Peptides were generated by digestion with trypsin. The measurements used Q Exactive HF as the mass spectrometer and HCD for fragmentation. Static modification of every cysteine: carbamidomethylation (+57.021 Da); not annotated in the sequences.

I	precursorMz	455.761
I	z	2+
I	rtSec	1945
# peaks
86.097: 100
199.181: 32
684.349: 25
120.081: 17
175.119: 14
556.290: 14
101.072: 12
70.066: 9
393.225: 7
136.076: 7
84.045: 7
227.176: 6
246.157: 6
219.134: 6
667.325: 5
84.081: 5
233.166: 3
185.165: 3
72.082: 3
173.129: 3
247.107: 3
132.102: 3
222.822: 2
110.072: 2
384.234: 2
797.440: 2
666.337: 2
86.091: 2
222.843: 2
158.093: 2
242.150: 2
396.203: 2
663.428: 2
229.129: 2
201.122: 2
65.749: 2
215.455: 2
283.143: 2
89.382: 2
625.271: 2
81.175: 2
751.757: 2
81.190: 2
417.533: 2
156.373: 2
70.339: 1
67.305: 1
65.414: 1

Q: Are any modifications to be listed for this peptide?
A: No, none to report.

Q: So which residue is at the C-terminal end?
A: Residue: arginine (R).

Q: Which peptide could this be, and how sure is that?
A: LLQYFAR
Conf.: very high

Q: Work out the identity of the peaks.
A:
- y1, 175.119
- y2, 246.157
- y3, 393.225
- y4, 556.290
- y5, 684.349
- y6, 797.440
- b2, 227.176
- y1-NH3, 158.093
- y2-NH3, 229.129
- y5-NH3, 667.325
- a2, 199.181
- internal LQ, 242.150
- Q-NH3 immonium, 84.045
- L/I immonium, 86.097
- Q immonium, 101.072
- F immonium, 120.081
- Y immonium, 136.076

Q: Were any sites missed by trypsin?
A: No, none.

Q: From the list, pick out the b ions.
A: b2.

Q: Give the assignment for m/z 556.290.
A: Ion: y4. m/z: 556.290. Corresponds to the last 4 residues (YFAR), charge 1+.